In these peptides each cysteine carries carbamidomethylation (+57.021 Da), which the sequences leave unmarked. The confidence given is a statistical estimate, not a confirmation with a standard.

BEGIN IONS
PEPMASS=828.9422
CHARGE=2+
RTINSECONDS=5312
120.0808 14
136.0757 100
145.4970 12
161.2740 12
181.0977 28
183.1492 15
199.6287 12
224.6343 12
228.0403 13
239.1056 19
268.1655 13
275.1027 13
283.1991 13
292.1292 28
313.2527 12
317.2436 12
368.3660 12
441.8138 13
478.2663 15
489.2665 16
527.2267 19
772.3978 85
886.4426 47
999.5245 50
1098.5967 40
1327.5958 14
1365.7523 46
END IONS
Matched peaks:
* 136.0757 = immonium Y
* 268.1655 = int(GPI)
* 275.1027 = b2-NH3
* 292.1292 = b2
* 489.2665 = y4
* 527.2267 = int(PWDQ)
* 772.3978 = y6
* 886.4426 = y7
* 999.5245 = y8
* 1098.5967 = y9
* 1365.7523 = y12
Peptide: YQGPIVLNPWDQVK 0.90
Molecular formula: C78H117N19O21 | Calculated monoisotopic mass: 1655.8671 Da | Intensity explained: 67% | Cleavages seen: 6 of 13 | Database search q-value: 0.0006 | Source protein: Alpha-S2-casein (CSN1S2, P02663) | Location: 115-128 | Peptide ends: one end was not made by the enzyme | Residues the ladder does not order: Y1-Q2, G3-I5, P9-W10, D11-K14

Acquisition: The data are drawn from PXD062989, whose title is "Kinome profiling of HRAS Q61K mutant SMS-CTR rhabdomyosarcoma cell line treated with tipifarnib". The sample is from Homo sapiens. Conditions of this sample: strain: SMS-CTR; material: rhabdomyosarcoma cell line; genotype: HRAS Q61K mutant; extract: multiplexed kinase inhibitor bead enrichment. The proteins were cleaved with trypsin. Instrument = Q Exactive HF; fragmentation = HCD.